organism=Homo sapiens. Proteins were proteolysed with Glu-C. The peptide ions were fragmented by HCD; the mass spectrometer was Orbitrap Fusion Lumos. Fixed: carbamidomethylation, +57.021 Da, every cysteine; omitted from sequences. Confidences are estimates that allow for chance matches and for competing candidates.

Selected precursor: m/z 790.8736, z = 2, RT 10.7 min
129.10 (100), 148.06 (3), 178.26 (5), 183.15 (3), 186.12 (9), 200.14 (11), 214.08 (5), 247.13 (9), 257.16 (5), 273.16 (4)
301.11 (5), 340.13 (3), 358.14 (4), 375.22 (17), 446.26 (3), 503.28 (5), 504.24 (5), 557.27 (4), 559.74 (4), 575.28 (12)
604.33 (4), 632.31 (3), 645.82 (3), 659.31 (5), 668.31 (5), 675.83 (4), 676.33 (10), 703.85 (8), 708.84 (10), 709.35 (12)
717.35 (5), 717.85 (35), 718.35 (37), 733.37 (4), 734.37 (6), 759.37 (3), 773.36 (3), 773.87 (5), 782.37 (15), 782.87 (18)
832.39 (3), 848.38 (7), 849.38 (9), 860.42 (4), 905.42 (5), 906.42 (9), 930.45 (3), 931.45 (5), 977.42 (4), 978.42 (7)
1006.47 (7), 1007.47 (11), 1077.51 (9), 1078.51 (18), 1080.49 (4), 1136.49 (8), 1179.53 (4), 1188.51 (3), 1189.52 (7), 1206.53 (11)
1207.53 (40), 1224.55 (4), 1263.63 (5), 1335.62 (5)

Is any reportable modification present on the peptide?
None.

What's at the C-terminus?
Residue: glutamate (E).

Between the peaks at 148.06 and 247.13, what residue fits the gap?
Observed 99.07, residue mass 99.07, matched to valine (V).

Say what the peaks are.
375.22 y3 | 575.28 b7 | 1206.53 b14 | 676.33 b8 | 247.13 y2 | 1077.51 y11 | 1006.47 y10 | 848.38 b10 | 214.08 b3-H2O | 905.42 y9 | 717.35 b16++ | 301.11 b4-H2O | 504.24 b6 | 257.16 internal-GKA | 503.28 y5 | 557.27 b7-H2O | 604.33 y6 | 273.16 internal-SGK | 733.37 y7 | 358.14 b5-H2O | 977.42 b11 | 1188.51 b14-H2O | 446.26 y4 | 148.06 y1

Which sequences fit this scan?
GSSSGKATGDETGAKVE, probability 0.99

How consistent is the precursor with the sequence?
The calculated m/z equals 790.8736; accordingly, the error equals +0.1 ppm.

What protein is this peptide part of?
Small ribosomal subunit protein eS1 (RPS3A, P61247), residues 235 to 251.